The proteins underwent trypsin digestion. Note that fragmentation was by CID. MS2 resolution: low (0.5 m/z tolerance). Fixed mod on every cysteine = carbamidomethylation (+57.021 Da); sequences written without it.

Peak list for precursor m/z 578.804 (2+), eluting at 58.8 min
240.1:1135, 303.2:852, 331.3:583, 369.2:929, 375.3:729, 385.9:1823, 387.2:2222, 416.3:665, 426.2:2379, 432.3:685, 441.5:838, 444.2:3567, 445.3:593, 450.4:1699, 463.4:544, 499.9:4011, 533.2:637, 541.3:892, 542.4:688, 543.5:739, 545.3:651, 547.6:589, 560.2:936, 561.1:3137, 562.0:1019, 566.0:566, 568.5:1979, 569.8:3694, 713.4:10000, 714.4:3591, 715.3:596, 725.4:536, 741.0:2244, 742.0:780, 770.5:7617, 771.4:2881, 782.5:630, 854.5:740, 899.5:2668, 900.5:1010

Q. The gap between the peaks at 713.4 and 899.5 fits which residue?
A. Peak-to-peak difference 186.1; matches tryptophan (W), residue mass 186.1.

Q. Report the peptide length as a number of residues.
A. Peptide length = 8 residues.

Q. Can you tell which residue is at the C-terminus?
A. Arginine, R.

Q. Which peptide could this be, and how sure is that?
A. EQWPERRR (98%)

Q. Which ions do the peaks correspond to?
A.
ion	m/z
y2	331.3
y5	713.4
y6	899.5
y6++	450.4
b3	444.2
b4	541.3
y6-H2O++	441.5
b2-H2O	240.1
b3-H2O	426.2
a3	416.3
parent-H2O++	569.8
b3 13C	445.3
y5 13C	714.4
y6 13C	900.5

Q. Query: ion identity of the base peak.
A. The ion y5 gives the peak at m/z 713.4; it corresponds to the last 5 residues (PERRR), charge 1+.

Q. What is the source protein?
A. Rap guanine nucleotide exchange factor 3 (RAPGEF3, O95398), residues 509 to 516.

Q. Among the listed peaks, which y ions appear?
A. y2, y5 and y6.

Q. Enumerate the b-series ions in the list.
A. b3 and b4.